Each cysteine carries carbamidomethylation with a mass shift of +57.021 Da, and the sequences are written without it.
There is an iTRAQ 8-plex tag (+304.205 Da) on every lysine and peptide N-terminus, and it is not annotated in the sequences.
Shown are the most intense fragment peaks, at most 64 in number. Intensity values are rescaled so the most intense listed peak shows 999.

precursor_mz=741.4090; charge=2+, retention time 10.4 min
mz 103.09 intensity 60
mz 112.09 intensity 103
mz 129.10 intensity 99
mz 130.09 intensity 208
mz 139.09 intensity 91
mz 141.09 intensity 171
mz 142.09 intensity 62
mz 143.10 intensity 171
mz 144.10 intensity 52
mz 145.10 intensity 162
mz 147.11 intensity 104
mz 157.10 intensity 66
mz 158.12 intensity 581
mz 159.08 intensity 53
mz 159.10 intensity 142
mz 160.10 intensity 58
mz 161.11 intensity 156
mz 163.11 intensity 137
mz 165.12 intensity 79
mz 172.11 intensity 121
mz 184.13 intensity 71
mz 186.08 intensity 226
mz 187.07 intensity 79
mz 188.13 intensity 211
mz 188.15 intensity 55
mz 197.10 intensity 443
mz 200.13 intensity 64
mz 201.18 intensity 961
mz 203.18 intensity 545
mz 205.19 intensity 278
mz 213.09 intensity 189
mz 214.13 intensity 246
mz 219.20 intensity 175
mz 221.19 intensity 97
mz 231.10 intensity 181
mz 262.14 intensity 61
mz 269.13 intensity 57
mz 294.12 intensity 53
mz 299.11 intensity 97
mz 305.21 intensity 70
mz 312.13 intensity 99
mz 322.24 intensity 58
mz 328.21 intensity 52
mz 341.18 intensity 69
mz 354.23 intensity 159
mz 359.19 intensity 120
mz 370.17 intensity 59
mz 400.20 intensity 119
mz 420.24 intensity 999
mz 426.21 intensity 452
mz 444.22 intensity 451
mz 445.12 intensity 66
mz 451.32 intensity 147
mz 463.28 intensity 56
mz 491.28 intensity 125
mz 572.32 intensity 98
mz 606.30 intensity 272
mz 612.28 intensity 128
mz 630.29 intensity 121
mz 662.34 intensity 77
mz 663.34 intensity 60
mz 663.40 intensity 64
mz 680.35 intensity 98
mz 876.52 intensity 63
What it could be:
1. DADGRPDK, probability 99%
Calculated monoisotopic mass: 1480.8095 Da; Explained intensity: 18%; Bonds covered: 6 of 7; Residues the ladder does not order: P6-D7
Matched peaks:
451.32  y1 +K
663.40  y3 +PD
876.52  y5 +GR
420.24  b1 +D
491.28  b2 +A
606.30  b3 +D
663.34  b4 +G
463.28  a2
112.09  Imm-R-NH3
305.21  intact tag

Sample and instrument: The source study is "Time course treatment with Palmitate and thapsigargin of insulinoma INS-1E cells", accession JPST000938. The analysed material came from Rattus rattus. Sample conditions: material: INS-1E insulinoma cells; strain: INS-1E. Protease for the digest: trypsin. The spectra come from LTQ Orbitrap Velos, and fragmentation was by HCD.